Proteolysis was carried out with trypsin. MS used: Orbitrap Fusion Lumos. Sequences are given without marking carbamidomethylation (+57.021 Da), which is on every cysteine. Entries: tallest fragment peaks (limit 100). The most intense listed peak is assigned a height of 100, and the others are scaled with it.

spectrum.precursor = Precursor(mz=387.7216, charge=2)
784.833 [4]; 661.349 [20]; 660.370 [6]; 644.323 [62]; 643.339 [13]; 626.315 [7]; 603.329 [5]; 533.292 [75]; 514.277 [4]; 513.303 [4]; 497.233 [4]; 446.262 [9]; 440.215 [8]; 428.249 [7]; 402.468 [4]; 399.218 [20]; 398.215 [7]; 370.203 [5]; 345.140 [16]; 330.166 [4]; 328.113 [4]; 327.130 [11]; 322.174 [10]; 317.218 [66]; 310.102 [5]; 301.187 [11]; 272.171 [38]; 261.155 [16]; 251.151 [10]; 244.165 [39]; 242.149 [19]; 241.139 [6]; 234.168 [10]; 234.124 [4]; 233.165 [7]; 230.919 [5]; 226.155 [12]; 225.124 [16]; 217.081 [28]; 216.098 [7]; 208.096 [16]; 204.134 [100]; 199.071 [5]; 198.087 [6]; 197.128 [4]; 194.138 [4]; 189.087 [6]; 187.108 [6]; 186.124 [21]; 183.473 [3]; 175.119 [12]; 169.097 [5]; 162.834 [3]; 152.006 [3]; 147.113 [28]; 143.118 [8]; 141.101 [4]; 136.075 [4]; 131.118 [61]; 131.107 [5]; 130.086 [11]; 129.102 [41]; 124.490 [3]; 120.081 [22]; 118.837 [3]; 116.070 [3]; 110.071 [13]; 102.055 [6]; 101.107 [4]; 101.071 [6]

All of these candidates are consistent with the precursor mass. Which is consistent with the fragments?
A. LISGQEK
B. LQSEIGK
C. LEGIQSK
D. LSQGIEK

Result: B, LQSEIGK. Matches (b and y ions) = 2 for A, 7 for B, 2 for C and 3 for D.

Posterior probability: 0.99
Marked peaks: imm Q at 101.071 | imm K at 101.107 | imm E at 102.055 | y1-H2O at 129.102 | y1-NH3 at 130.086 | y1 at 147.113 | y2-H2O at 186.124 | y2-NH3 at 187.108 | int(SE-CO) at 189.087 | int(QS-H2O) at 198.087 | int(SE-H2O) at 199.071 | y2 at 204.134 | int(QS) at 216.098 | int(SE) at 217.081 | b2-NH3 at 225.124 | b2 at 242.149 | a3 at 301.187 | y3 at 317.218 | y6-H2O++ at 322.174 | int(QSE-H2O) at 327.130 | int(SEI) at 330.166 | int(QSE) at 345.140 | y4-H2O at 428.249 | b4-H2O at 440.215 | y4 at 446.262 | y5 at 533.292 | y6-H2O at 643.339 | y6-NH3 at 644.323 | y6 at 661.349